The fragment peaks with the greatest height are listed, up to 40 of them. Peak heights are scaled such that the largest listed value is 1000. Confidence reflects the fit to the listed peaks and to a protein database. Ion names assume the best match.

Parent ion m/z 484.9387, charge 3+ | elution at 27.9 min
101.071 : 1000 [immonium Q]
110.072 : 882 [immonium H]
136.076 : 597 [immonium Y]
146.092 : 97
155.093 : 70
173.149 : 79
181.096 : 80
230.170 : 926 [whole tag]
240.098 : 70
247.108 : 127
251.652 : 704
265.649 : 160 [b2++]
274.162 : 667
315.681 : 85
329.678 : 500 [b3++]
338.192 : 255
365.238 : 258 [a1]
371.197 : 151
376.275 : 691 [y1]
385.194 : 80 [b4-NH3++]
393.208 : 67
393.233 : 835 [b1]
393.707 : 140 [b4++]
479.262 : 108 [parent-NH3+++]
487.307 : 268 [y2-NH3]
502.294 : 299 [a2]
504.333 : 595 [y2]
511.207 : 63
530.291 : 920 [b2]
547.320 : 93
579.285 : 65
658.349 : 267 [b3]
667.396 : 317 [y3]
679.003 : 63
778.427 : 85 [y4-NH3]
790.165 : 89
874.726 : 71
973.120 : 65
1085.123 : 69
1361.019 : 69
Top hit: [TMT6plex]-YHQQYQK[TMT6plex] (99%)
Modified residues: a TMT 6/10/11-plex tag on the N-terminus and a TMT 6/10/11-plex tag on K7
Theoretical neutral mass: 1451.7927 Da
Bonds covered: 6 of 6

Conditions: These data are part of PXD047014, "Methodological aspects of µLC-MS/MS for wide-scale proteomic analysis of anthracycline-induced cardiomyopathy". The sample analysed here came from Oryctolagus cuniculus. The sample: strain: New Zealand White; material: left ventricular myocardium; tmt channels: daunorubicin-treated and saline control, 3 animals each. Cleavage enzyme: trypsin. How were the spectra acquired? On Q Exactive, using HCD.